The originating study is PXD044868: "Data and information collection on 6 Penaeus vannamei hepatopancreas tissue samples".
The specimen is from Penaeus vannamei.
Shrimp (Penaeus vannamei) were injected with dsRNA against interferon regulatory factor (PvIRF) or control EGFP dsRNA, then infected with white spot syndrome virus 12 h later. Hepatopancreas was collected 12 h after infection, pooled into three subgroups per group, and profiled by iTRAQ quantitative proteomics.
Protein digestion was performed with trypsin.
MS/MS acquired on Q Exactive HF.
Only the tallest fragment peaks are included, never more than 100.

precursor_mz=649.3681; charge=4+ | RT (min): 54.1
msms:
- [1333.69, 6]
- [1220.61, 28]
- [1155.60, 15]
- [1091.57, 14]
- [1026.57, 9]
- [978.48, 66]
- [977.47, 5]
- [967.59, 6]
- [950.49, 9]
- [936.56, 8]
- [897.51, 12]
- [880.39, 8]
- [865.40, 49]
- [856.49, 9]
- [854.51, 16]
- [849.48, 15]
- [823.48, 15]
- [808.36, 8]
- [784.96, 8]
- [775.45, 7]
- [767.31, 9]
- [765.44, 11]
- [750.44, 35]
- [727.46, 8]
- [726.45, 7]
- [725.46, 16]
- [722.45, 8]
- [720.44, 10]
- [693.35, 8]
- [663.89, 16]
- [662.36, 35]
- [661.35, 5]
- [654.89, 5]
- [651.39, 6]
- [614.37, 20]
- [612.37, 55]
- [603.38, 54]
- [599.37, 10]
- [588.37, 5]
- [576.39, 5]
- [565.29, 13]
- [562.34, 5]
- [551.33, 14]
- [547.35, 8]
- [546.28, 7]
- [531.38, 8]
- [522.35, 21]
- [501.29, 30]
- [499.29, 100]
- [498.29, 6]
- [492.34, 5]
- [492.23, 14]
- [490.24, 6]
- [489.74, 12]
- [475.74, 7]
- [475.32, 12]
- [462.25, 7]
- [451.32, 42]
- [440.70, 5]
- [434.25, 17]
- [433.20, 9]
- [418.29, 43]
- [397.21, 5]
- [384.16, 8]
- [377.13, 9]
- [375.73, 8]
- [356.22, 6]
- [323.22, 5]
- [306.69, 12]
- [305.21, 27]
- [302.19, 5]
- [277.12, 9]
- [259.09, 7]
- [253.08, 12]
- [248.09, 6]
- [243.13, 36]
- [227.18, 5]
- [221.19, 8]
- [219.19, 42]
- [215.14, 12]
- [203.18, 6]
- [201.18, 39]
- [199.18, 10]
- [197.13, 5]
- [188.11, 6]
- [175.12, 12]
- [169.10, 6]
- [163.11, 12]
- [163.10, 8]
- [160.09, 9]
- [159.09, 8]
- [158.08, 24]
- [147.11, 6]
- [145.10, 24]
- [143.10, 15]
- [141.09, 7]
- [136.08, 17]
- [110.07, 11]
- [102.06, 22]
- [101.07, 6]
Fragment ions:
ion	m/z
y1 +K[iTRAQ8plex]	451.32
y2 +A	522.35
y3 +E	651.39
y4 +N	765.44
y5²⁺ +K[iTRAQ8plex]	599.37
y6²⁺ +E	663.89
y7²⁺ +I	720.44
y8²⁺ +E	784.96
y9²⁺ +E	849.48
b1 +[iTRAQ8plex]-L	418.29
b2 +G	475.32
b3 +Q	603.38
b4 +F	750.44
b5 +F	897.51
b6 +E	1026.57
b7 +E	1155.60
y6-H2O²⁺	654.89
a4	722.45
imm(Q)	101.07
imm(E)	102.06
Best candidate: [iTRAQ8plex]-LGQFFEEIEK[iTRAQ8plex]NEAK[iTRAQ8plex] - 0.99
Modifications: an iTRAQ 8-plex tag on the N-terminus, an iTRAQ 8-plex tag on K10 and an iTRAQ 8-plex tag on K14; Monoisotopic mass: 2593.4520 Da; Mass error: -3.3 ppm; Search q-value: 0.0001; From protein: Adenylosuccinate synthetase (C7M84_015751, A0A423SPS9); Location: 16-29; Protein's organism: Penaeus vannamei; Termini: one end was not made by the enzyme